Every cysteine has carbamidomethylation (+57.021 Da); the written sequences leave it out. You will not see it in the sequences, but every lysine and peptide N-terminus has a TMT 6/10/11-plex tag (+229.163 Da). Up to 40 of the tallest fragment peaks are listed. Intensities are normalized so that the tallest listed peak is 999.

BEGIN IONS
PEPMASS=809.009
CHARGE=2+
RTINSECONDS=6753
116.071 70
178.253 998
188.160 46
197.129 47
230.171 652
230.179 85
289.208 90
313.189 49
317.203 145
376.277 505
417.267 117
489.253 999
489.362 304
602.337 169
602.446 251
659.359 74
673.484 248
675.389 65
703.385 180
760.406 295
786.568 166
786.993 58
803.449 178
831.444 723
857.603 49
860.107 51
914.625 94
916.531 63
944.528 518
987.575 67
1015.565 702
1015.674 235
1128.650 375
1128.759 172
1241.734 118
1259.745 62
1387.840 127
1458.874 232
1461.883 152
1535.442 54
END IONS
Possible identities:
- SGDLTGALALLK - confident, 99%
Molecular formula: C67[13C]8H131N15[15N]2O21; Calculated monoisotopic mass: 1615.9915 Da; Share of listed intensity explained: 77%; Organism: Desulfitobacterium hafniense
Matched peaks:
376.277 y1
489.362 y2
602.446 y3
673.484 y4
786.568 y5
857.603 y6
914.625 y7
1015.674 y8
1128.759 y9
317.203 b1
489.253 b3
602.337 b4
703.385 b5
760.406 b6
831.444 b7
944.528 b8
1015.565 b9
1128.650 b10
1241.734 b11
289.208 a1
675.389 a5
803.449 a7
916.531 a8
987.575 a9
313.189 int GALA
230.171 whole tag

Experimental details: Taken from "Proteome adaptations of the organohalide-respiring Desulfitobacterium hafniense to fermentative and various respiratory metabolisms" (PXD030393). Source organism: Desulfitobacterium hafniense DCB-2. Sample details: strain: DCB-2; material: cells; extract: OFF-Gel peptide fraction; fraction: 06. Cleavage enzyme: trypsin. Precursors were fragmented using HCD; instrument: Orbitrap Fusion Lumos.